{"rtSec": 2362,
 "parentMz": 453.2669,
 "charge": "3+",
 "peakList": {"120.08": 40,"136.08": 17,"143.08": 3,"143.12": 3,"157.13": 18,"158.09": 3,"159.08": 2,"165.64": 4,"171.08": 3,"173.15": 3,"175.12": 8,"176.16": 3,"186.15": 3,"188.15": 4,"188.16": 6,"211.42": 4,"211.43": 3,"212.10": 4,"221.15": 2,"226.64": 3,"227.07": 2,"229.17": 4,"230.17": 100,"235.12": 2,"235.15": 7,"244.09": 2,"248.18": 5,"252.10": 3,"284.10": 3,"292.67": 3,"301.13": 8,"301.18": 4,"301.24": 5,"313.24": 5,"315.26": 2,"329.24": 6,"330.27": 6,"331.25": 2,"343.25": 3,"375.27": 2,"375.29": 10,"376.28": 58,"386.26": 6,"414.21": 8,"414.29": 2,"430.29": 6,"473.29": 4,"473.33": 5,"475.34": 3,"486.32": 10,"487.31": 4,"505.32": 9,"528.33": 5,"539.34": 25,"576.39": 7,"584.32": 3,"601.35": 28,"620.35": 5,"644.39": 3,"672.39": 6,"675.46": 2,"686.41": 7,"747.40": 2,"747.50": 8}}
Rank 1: K(+229.16)QDAFYK(+229.16) (about even, 60%)
Identified fragments:
376.28,y1
539.34,y2
686.41,y3
486.32,b2
601.35,b3
301.18,b3++
672.39,b4
235.15,b2-NH3++
584.32,b3-NH3
292.67,b3-NH3++
330.27,a1
644.39,a4
120.08,immonium F
136.08,immonium Y
230.17,cleaved tag

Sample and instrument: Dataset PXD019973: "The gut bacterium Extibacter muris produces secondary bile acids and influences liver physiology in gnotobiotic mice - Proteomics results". Sample origin: Mus musculus. Sample details: material: liver. Peptides were generated by digestion with trypsin. Data acquired on Q Exactive HF.